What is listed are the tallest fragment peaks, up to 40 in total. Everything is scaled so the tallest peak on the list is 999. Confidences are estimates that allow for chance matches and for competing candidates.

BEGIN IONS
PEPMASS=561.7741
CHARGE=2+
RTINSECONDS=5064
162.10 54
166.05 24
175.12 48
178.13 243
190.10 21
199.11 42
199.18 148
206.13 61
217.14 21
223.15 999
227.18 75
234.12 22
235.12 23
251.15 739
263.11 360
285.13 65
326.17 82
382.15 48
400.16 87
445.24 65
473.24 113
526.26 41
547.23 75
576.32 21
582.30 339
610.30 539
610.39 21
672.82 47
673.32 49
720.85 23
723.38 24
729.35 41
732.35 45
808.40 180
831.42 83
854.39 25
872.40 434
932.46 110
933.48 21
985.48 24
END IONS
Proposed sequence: HLPLDFHPM(ox), 0.99
PTMs: oxidation on M9
Elemental formula: C52H75N13O13S
Theoretical neutral mass: 1121.5328 Da
Intensity explained: 71%
Bonds covered: 6 of 8
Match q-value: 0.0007
Cleavage: one end was not made by the enzyme
Peak annotations: 166.05 -> y1 | 263.11 -> y2 | 400.16 -> y3 | 547.23 -> y4 | 872.40 -> y7 | 985.48 -> y8 | 251.15 -> b2 | 576.32 -> b5 | 723.38 -> b6 | 199.11 -> y2-CH4SO | 382.15 -> y3-H2O | 808.40 -> y7-CH4SO | 854.39 -> y7-H2O | 223.15 -> a2 | 235.12 -> HP internal | 285.13 -> FH internal | 326.17 -> PLD internal | 473.24 -> PLDF internal | 610.30 -> PLDFH internal

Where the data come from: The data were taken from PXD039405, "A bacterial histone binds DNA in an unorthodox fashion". Sample details: organism: Bdellovibrio bacteriovorus; material: cells; extract: whole cell extract; method: Q Exactive, HCD, 120 min gradient. Digestion was done with trypsin. Acquired with HCD fragmentation.